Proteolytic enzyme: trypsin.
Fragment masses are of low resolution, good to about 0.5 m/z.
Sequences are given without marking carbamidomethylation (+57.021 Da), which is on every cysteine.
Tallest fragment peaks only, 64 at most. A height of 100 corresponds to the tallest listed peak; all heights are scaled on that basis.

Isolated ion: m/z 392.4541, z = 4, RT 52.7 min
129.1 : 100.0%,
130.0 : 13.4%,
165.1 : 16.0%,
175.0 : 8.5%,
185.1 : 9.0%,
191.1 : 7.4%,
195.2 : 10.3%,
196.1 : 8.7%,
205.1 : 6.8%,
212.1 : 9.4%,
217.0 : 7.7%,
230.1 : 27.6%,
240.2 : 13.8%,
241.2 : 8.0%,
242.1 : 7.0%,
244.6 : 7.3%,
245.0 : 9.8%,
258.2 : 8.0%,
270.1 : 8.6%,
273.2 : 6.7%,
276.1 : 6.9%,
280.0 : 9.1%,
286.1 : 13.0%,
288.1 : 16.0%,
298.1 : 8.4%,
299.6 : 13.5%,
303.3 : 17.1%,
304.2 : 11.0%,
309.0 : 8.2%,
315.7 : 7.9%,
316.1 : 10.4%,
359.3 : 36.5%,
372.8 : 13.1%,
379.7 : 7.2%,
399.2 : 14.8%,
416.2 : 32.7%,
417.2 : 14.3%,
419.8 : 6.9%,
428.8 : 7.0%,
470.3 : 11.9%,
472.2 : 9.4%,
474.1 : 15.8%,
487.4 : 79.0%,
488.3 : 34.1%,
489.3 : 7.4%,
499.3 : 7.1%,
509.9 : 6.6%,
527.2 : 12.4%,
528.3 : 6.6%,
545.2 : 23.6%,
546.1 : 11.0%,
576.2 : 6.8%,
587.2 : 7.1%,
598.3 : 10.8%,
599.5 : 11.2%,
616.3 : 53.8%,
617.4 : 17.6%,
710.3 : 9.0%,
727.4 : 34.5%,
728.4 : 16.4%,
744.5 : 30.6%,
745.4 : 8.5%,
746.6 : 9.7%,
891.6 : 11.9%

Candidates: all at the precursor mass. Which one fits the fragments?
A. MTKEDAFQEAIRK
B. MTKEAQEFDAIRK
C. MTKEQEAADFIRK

The answer is A, MTKEDAFQEAIRK.

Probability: 99%
Matched peaks: y1-18 129.1, a2 205.1, y2 303.3, y6^2 372.8, y3-17 399.2, y3 416.2, y4-17 470.3, b4-18 472.2, y4 487.4, y4+i 488.3, b10^2 576.2, b5-18 587.2, y5 616.3, y5+i 617.4, y6-17 727.4, y6-17+i 728.4, y6 744.5, y6+i 745.4, y7 891.6